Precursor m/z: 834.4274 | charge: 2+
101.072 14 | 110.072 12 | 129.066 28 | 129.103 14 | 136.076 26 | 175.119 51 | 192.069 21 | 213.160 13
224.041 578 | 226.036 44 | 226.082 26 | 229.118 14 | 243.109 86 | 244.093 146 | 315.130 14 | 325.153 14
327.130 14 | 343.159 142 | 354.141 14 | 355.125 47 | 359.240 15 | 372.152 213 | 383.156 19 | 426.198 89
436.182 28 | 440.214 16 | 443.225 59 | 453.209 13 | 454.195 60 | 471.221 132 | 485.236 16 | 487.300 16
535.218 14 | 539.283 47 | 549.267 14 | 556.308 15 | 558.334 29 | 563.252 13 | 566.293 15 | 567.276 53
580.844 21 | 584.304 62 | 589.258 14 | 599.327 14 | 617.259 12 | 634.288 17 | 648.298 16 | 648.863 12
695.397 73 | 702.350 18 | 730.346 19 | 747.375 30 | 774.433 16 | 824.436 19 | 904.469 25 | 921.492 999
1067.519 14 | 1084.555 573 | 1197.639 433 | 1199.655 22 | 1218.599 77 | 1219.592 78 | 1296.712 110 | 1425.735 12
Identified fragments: 175.119: y_1 +R; 359.240: y_3 +AL; 487.300: y_4 +Q; 558.334: y_5 +A; 695.397: y_6 +H; 824.436: y_7 +E; 921.492: y_8 +P; 1084.555: y_9 +Y; 1197.639: y_10 +L; 599.327: y_10²⁺; 1296.712: y_11 +V; 648.863: y_11²⁺; 1425.735: y_12 +E; 129.066: b_2 +GA; 243.109: b_3 +N; 372.152: b_4 +E; 471.221: b_5 +V; 584.304: b_6 +L; 747.375: b_7 +Y; 904.469: y_8-NH3; 1067.519: y_9-NH3; 226.082: b_3-NH3; 354.141: b_4-H2O; 355.125: b_4-NH3; 453.209: b_5-H2O; 454.195: b_5-NH3; 566.293: b_6-H2O; 567.276: b_6-NH3; 730.346: b_7-NH3; 101.072: a_2; 443.225: a_5; 556.308: a_6; 213.160: internal VL; 229.118: internal EV; 244.093: internal NE; 315.130: internal ANE; 325.153: internal NEV-H2O; 343.159: internal NEV; 110.072: immonium H; 136.076: immonium Y
Peptide: GANEVLYPEHAQALR
Estimated confidence: confident
Formula: C73H114N22O23
Matched intensity: 75%
Cleavages seen: 12 of 14
Source protein: Pyridoxine kinase (pdxK, P39610)
Location: 114-128
Species: Bacillus subtilis
Measured neutral mass: 1666.840 Da
Residues the ladder does not order: G1-A2, A13-L14

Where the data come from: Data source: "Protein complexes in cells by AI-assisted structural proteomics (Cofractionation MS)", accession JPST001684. Sampled organism(s): Bacillus subtilis subsp. subtilis str. 168. The sample: strain: 168. The digest was prepared with trypsin. Acquired on Q Exactive.